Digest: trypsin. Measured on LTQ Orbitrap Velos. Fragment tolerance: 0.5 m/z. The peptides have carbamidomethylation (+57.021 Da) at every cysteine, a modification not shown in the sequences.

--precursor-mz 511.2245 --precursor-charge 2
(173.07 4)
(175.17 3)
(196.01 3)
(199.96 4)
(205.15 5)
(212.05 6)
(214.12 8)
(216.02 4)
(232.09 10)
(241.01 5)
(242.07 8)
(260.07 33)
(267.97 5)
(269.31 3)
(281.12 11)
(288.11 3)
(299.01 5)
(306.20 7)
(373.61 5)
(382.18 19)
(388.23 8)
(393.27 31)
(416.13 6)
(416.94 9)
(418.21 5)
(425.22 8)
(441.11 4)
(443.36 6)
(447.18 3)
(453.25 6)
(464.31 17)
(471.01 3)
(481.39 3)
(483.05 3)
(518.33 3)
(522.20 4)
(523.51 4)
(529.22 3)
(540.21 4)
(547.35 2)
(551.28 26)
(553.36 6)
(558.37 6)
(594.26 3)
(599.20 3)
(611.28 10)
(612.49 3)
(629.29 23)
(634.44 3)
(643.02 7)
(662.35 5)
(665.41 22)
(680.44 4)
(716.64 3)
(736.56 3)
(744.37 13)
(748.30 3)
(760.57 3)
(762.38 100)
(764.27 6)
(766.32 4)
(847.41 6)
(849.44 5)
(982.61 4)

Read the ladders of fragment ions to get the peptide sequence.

At charge 2+, a precursor m/z of 511.2245 gives a neutral mass of 1020.434 Da.

The y ions, taken from the C-terminus, build up from water plus a proton (19.018):
y1 175.17: +156.15 = R
y2 306.20: +131.03 = M
y3 393.27: +87.07 = S
y4 464.31: +71.04 = A
y5 551.28: +86.97 = S
y6 665.41: +114.13 = N
y7 762.38: +96.97 = P
y8 849.44: +87.06 = S
Delta (MH+ - last y): 172.00 = a gap that fits A + T, or D + G (order open)

The b ladder begins at 1.007 (a proton) and is read from the N-terminus:
b2 173.07: +172.06 = a gap that fits A + T, or D + G (order open)
b3 260.07: +87.00 = S
b? 558.37: +298.30 = a gap, not read here
b? 629.29: +70.92 = A
b? 847.41: +218.12 = a gap that fits A + F, or A + M(+15.99), or M + S (order open)
Subtracting water and the last b ion from MH+: 156.02 = R

That gives (172.06 Da)SPNSASMR; these steps do not settle the rest.

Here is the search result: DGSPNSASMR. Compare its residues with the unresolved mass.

DG accounts for the 172.06 gap (calc. 172.048).
Peptide mass: 1020.429 Da (calculated).

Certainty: 0.99
What each peak is: 175.17 = y1, 306.20 = y2, 393.27 = y3, 464.31 = y4, 551.28 = y5, 665.41 = y6, 762.38 = y7, 382.18 = y7++, 849.44 = y8, 425.22 = y8++, 173.07 = b2, 260.07 = b3, 558.37 = b6, 629.29 = b7, 847.41 = b9, 744.37 = y7-H2O, 242.07 = b3-H2O, 453.25 = b5-H2O, 540.21 = b6-H2O, 611.28 = b7-H2O, 232.09 = a3